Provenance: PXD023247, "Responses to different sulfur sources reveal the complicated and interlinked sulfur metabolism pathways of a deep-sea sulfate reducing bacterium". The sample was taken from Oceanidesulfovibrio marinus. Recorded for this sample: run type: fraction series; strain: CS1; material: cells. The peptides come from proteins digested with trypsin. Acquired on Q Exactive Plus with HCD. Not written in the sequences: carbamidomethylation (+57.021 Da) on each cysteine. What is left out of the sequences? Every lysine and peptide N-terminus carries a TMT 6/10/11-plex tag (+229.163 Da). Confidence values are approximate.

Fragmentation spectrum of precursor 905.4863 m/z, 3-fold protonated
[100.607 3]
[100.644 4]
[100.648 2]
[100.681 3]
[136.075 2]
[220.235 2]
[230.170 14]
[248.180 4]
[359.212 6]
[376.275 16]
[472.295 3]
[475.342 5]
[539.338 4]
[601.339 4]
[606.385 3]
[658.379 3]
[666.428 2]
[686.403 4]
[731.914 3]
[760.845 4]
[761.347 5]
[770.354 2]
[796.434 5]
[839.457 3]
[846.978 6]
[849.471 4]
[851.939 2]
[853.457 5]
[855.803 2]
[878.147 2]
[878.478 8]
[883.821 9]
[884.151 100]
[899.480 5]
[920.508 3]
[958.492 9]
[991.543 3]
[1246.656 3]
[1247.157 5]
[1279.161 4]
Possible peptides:
- EIELEDKFENM(ox)GAQMVK: 95%
Mass error: +3.5 ppm | Share of listed intensity explained: 65% | Cleavages seen: 11 of 16 | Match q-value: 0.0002 | Protein's organism: Oceanidesulfovibrio marinus
Explained peaks:
[100.607 3] = ?
[100.644 4] = ?
[100.648 2] = ?
[100.681 3] = ?
[136.075 2] = ?
[220.235 2] = ?
[230.170 14] = cleaved tag
[248.180 4] = ?
[359.212 6] = b1
[376.275 16] = y1
[472.295 3] = b2
[475.342 5] = y2
[539.338 4] = ?
[601.339 4] = b3
[606.385 3] = y3
[658.379 3] = b7²⁺
[666.428 2] = ?
[686.403 4] = ?
[731.914 3] = b8²⁺
[760.845 4] = ?
[761.347 5] = ?
[770.354 2] = ?
[796.434 5] = b9²⁺
[839.457 3] = ?
[846.978 6] = ?
[849.471 4] = ?
[851.939 2] = ?
[853.457 5] = b10²⁺
[855.803 2] = ?
[878.147 2] = ?
[878.478 8] = ?
[883.821 9] = ?
[884.151 100] = parent-CH4SO³⁺
[899.480 5] = parent-H2O³⁺
[920.508 3] = ?
[958.492 9] = b6
[991.543 3] = ?
[1246.656 3] = ?
[1247.157 5] = ?
[1279.161 4] = ?
Likely interfering peptide: HDIYYNTEDGTLAAAYFYK, 3+, precursor 905.13. Ions: y2 = 539.338 | y3 = 686.403 | y4 = 849.471 | y5 = 920.508 | y6 = 991.543